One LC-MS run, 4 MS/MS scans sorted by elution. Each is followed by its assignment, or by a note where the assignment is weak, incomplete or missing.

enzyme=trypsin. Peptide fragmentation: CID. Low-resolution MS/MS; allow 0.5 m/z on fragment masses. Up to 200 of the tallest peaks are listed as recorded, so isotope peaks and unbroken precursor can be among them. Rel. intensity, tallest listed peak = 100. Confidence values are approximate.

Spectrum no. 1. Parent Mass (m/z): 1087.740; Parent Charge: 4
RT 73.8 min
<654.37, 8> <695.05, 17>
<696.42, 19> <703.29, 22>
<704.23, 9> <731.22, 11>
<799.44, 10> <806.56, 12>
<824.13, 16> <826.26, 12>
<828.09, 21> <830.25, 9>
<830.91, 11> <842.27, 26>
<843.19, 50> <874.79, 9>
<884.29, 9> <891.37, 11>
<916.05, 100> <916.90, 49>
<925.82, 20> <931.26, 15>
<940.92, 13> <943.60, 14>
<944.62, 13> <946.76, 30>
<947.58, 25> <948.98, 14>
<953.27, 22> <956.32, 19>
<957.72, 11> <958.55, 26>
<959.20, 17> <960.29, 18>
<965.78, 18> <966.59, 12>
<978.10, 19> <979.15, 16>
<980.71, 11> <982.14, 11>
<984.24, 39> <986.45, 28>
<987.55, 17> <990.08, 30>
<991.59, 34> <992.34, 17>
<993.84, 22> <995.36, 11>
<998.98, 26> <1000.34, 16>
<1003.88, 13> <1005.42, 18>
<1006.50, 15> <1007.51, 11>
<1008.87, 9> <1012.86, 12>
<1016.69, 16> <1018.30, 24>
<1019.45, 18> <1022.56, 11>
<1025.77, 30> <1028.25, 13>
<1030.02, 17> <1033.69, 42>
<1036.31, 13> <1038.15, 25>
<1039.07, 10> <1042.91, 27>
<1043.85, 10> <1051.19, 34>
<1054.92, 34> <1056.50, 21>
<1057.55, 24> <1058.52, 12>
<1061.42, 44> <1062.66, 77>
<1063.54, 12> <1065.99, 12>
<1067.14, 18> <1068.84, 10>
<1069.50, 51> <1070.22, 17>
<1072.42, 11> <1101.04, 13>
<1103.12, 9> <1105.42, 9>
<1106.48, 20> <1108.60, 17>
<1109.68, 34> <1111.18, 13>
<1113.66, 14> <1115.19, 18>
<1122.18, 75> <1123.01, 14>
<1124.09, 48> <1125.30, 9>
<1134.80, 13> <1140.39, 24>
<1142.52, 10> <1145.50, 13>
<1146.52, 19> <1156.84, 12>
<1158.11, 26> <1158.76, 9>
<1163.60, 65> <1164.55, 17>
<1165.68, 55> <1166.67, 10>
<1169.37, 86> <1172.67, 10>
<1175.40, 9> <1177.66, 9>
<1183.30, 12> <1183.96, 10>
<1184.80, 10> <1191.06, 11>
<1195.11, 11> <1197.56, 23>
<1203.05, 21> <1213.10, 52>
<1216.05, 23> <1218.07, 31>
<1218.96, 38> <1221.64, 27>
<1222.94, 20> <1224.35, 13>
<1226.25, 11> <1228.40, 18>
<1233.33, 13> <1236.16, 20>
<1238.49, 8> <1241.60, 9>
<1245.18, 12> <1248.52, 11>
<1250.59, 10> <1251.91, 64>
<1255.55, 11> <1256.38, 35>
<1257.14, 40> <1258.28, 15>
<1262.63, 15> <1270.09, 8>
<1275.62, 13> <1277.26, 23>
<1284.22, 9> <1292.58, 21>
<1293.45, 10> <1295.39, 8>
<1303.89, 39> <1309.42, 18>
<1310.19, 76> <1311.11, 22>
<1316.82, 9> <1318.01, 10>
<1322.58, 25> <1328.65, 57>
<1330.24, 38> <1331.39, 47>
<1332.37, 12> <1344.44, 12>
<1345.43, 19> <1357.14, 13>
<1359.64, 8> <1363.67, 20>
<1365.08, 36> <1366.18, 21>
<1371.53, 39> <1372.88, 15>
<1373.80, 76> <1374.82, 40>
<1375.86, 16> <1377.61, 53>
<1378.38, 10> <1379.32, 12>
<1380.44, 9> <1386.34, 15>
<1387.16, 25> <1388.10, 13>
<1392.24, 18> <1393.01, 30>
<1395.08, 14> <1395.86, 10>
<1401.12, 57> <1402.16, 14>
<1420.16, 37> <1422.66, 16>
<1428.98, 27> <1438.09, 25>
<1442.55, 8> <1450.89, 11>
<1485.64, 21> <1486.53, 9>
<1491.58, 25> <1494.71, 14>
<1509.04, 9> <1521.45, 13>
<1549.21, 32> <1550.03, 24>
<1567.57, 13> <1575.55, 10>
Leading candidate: NLHMEQAPVDLDQPTSSFHVGTC[Carbamidomethyl]FANAESGTYFDGTGFAK picked at isotope +1 (prob. 80%); NLHMEQAPVDLDQPTSSFHVGTC[Carbamidomethyl]FAN[Deamidated]AESGTYFDGTGFAK (prob. 5%)
Neutral mass: 4346.931 Da (M+1 peak)
Assigned peaks for the leading candidate: 842.27: y8, 1005.42: y9, 1006.50: y9 iso1, 1051.19: y20^2+, 1106.48: y10, 1124.09: b20^2+, 1163.60: y11, 1164.55: y11 iso1, 1169.37: y22^2+ or b32^3+, 1248.52: b11, 1250.59: y12, 1328.65: y37^3+ or b37^3+, 1363.67: b12, 1377.61: b38^3+, 1392.24: b25^2+, 1401.12: b39^3+, 1549.21: b28^2+

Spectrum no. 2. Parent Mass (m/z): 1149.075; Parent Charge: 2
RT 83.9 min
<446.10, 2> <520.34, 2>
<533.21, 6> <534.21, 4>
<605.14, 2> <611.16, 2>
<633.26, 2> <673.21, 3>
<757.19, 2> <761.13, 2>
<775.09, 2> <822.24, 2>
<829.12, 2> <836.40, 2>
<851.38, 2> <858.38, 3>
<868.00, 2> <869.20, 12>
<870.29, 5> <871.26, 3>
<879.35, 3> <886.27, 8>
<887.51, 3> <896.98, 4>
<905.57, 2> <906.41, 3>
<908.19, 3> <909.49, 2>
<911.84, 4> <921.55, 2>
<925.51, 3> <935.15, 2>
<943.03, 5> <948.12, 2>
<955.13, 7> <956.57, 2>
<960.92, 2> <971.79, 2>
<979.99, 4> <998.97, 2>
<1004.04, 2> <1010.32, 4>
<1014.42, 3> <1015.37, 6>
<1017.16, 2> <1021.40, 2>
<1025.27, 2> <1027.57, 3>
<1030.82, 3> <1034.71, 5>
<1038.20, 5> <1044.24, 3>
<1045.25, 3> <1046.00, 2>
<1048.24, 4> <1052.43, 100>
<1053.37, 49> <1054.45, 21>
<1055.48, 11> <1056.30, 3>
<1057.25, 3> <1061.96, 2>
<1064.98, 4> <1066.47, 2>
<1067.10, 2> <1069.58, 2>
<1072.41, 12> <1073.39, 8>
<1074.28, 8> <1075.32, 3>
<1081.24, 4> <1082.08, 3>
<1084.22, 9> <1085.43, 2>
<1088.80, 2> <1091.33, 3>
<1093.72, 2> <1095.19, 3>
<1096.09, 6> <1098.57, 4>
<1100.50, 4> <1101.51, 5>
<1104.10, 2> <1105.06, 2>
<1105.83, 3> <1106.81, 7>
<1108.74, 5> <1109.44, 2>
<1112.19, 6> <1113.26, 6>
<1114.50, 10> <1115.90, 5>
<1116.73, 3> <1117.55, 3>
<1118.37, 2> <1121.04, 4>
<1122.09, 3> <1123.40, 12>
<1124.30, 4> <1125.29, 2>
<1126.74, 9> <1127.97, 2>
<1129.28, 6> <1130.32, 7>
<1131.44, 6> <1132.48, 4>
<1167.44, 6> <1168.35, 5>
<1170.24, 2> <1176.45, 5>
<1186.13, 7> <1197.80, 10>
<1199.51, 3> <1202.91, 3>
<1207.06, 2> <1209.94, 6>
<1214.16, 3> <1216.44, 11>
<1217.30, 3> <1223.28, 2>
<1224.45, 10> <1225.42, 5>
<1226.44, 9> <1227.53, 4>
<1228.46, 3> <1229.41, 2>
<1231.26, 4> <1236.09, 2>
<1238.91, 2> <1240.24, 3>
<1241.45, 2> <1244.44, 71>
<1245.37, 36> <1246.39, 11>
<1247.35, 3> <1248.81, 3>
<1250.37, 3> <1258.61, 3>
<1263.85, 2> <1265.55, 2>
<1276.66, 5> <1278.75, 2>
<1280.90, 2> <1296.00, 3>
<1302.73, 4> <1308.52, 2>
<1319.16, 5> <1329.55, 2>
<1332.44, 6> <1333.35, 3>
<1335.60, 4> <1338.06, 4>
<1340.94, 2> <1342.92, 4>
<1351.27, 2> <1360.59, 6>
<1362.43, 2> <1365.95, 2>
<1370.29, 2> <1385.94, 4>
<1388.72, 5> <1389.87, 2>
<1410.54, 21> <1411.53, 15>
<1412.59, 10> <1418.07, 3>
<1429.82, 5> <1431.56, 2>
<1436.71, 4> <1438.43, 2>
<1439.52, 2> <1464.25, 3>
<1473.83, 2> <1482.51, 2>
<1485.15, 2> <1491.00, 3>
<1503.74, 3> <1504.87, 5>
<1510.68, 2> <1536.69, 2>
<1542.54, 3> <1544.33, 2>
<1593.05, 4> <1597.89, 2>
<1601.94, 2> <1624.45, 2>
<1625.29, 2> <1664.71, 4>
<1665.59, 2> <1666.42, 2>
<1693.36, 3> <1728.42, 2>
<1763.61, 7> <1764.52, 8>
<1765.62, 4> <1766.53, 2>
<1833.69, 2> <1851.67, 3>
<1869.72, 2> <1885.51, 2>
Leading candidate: ALNLTC[Carbamidomethyl]NVWGDPPPEVSWLK picked at isotope +1 (prob. 90%)
PTMs: carbamidomethylation on C6; Elemental formula: C105H158N26O30S; Neutral mass: 2296.135 Da (M+1 peak)
Assigned peaks: 446.10: y3, 533.21: y4, 673.21: b6, 869.20: b8-NH3, 870.29: b8-NH3 iso1, 886.27: b8, 1052.43: y9, 1053.37: y9 iso1, 1072.41: b9, 1073.39: b9 iso1, 1167.44: y10, 1168.35: y10 iso1, 1216.44: a11, 1224.45: y11, 1225.42: y11 iso1, 1226.44: b11-H2O, 1227.53: b11-H2O iso1, 1244.44: b11, 1245.37: b11 iso1, 1410.54: y12, 1411.53: y12 iso1, 1664.71: b15, 1665.59: b15 iso1, 1763.61: b16, 1764.52: b16 iso1

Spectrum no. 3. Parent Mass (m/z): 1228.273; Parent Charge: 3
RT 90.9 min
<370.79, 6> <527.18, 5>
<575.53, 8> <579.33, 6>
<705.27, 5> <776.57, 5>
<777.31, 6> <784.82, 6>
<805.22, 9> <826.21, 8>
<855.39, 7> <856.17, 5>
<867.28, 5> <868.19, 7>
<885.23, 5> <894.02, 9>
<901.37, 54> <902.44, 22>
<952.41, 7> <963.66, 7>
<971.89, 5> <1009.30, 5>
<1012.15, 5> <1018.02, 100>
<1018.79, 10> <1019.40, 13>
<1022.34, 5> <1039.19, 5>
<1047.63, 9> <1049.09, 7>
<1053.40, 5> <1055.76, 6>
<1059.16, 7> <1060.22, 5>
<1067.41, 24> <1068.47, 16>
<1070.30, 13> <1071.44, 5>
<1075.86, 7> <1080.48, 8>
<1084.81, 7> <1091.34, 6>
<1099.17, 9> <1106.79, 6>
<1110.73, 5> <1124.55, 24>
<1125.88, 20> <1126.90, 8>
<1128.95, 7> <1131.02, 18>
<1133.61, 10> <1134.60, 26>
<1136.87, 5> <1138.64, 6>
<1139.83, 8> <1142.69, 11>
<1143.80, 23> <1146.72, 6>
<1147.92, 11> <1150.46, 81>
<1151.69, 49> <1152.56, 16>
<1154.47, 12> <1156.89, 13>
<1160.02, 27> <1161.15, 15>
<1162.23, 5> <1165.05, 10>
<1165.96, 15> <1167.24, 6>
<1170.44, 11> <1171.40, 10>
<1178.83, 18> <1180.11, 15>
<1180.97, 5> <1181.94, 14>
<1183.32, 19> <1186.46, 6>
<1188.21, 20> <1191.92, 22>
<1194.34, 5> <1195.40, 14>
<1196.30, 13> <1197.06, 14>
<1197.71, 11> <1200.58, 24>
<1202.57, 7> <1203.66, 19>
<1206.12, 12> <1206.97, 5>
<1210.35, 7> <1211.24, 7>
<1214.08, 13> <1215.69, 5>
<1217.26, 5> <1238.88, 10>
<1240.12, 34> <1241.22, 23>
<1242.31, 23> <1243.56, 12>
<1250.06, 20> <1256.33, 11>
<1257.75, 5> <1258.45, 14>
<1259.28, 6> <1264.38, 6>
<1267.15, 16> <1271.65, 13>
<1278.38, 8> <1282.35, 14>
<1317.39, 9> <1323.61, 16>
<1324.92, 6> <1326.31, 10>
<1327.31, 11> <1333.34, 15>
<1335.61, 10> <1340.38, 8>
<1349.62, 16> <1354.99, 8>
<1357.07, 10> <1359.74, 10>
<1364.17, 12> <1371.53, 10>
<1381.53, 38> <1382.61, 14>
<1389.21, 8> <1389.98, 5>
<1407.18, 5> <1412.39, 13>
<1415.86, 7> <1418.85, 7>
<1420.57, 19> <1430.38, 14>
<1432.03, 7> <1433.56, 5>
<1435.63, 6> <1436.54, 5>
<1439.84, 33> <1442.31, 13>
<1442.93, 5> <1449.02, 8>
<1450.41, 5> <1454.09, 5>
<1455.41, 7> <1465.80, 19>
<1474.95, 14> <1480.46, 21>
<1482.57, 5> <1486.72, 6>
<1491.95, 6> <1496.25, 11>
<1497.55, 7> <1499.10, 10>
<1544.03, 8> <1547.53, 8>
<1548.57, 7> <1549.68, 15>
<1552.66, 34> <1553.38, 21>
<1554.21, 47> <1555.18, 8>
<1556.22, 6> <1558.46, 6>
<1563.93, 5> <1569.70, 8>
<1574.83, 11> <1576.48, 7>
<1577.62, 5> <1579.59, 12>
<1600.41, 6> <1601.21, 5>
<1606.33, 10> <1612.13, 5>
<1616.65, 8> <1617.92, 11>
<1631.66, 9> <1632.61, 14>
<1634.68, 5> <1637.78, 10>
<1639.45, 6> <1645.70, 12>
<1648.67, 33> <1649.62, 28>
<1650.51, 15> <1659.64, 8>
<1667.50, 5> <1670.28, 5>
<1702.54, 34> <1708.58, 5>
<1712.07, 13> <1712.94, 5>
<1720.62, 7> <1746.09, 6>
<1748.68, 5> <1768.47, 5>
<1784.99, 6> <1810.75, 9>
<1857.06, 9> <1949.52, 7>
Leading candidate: KC[Trioxidation]LGELIC[Carbamidomethyl]TLNAANVPAGTEVVC[Carbamidomethyl]APPTAYIDFAR (prob. 30%)
Neutral mass: 3681.797 Da
Assigned peaks: 805.22: b7, 855.39: y7, 1018.02: y19^2+, 1053.40: y9, 1067.41: y20^2+, 1124.55: y21^2+, 1142.69: b22-H2O^2+, 1150.46: y10, 1160.02: y22^2+, 1195.40: y23^2+, 1267.15: b24^2+, 1359.74: y26^2+, 1364.17: b26^2+, 1381.53: y12, 1382.61: y12 iso1, 1435.63: b13, 1436.54: b13 iso1, 1439.84: y27^2+, 1480.46: y13, 1496.25: y28^2+, 1549.68: b14, 1552.66: y29^2+, 1579.59: y14, 1631.66: b15-NH3, 1645.70: b31^2+ or y31^2+, 1648.67: b15, 1649.62: b15 iso1, 1702.54: y32^2+

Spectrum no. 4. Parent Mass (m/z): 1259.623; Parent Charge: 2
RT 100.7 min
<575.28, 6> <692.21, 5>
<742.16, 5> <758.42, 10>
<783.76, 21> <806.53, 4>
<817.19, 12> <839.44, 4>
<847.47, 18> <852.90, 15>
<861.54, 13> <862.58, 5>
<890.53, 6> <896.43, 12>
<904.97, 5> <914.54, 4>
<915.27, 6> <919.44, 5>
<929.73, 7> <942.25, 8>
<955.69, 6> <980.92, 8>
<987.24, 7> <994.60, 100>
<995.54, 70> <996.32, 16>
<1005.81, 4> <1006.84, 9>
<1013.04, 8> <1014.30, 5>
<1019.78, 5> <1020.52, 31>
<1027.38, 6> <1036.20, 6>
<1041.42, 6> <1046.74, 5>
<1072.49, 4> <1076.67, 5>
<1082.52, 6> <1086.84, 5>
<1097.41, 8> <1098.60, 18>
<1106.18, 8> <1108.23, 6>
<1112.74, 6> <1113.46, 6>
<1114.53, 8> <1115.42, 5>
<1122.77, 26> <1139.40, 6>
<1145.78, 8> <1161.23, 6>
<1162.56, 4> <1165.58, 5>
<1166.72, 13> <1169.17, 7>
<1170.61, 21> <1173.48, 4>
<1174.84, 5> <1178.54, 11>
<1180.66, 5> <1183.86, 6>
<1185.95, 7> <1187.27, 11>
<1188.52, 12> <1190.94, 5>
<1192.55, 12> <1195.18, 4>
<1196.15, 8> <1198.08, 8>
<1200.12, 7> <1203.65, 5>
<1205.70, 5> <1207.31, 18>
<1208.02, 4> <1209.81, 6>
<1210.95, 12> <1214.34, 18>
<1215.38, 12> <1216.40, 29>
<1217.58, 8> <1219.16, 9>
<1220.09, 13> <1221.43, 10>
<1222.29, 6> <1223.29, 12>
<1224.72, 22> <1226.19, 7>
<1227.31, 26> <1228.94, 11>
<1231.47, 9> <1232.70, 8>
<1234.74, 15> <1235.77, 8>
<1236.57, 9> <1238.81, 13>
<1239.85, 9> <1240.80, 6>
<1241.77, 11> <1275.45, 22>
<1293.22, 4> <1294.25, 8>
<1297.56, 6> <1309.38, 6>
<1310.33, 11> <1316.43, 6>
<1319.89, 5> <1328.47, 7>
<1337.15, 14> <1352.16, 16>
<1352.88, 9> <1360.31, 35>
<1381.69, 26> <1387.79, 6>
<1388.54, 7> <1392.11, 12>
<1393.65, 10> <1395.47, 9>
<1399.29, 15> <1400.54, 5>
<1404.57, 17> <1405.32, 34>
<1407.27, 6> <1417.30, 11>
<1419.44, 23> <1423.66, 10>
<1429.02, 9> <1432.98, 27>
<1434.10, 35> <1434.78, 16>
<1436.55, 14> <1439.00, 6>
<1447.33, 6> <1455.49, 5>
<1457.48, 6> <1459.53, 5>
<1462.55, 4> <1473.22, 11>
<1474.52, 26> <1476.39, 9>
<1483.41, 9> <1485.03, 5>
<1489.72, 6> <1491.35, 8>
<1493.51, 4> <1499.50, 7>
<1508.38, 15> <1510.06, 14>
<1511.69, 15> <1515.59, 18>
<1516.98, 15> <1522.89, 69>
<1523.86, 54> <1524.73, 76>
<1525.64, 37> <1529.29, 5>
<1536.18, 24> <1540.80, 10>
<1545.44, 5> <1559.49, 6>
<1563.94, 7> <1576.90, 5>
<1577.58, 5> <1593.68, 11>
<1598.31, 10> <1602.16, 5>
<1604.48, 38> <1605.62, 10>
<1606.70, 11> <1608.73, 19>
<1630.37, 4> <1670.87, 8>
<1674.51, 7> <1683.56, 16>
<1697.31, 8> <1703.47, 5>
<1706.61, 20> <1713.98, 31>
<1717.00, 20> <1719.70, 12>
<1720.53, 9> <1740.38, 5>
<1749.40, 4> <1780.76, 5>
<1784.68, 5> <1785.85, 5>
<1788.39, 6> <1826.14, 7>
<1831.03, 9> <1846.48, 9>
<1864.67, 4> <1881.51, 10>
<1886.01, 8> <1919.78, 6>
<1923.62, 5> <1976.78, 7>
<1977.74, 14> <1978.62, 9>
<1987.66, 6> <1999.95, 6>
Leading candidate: KVNAEGTVDTVFSEVCTYLDSLK (prob. 40%)
Neutral mass: 2517.231 Da
Assigned peaks: 575.28: y5, 839.44: y7, 896.43: b9-H2O, 914.54: b9, 1041.42: y9, 1114.53: b11, 1115.42: b11 iso1, 1170.61: y10, 1404.57: y12, 1576.90: b15, 1604.48: y14, 1605.62: y14 iso1, 1719.70: y15, 1720.53: y15 iso1, 1780.76: b17